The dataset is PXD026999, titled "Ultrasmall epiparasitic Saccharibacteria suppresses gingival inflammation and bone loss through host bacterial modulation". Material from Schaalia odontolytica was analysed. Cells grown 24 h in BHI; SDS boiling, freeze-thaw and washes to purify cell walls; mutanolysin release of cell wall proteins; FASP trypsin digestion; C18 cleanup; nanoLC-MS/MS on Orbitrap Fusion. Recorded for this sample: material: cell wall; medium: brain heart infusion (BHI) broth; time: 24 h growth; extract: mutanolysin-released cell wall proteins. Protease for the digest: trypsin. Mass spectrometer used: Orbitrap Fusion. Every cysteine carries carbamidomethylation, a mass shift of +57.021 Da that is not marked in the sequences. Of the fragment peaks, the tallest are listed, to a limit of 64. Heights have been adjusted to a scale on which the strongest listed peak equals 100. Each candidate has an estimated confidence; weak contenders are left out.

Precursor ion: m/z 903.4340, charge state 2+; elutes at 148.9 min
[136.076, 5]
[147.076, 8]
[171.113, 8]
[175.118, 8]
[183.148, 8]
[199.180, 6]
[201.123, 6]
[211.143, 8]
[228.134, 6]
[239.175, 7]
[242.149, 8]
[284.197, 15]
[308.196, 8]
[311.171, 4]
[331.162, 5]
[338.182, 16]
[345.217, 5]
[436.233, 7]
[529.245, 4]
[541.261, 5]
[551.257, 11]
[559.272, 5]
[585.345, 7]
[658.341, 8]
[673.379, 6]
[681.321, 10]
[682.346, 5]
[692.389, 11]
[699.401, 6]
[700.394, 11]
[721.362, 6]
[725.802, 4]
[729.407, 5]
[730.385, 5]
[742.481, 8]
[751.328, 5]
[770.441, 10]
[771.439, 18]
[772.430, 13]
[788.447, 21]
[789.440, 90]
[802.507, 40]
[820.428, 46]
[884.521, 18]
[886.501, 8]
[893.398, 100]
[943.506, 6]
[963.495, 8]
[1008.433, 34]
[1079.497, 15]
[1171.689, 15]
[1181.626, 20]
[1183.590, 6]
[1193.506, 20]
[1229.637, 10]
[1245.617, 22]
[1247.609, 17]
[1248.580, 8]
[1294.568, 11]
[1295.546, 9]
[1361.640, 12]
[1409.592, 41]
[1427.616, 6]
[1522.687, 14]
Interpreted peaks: 175.118 = y1, 338.182 = y2, 681.321 = y5, 893.398 = y7, 1008.433 = y8, 1193.506 = y10, 1294.568 = y11, 1409.592 = y12, 1522.687 = y13, 171.113 = b2, 284.197 = b3, 136.076 = Y immonium
Top candidate: VAILDTNADPDEVDYR
How sure: 99%
Theoretical neutral mass: 1804.8479 Da | Share of listed intensity explained: 31% | Protein: Small ribosomal subunit protein uS2 (rpsB, A0A6N2TWC0) | Organism: Schaalia odontolytica | Precursor neutral mass: 1804.853 Da | Cleavage: one end was not made by the enzyme | Order not fixed by the main ion series: V1-A2, N7-A8, P10-D11, E12-D14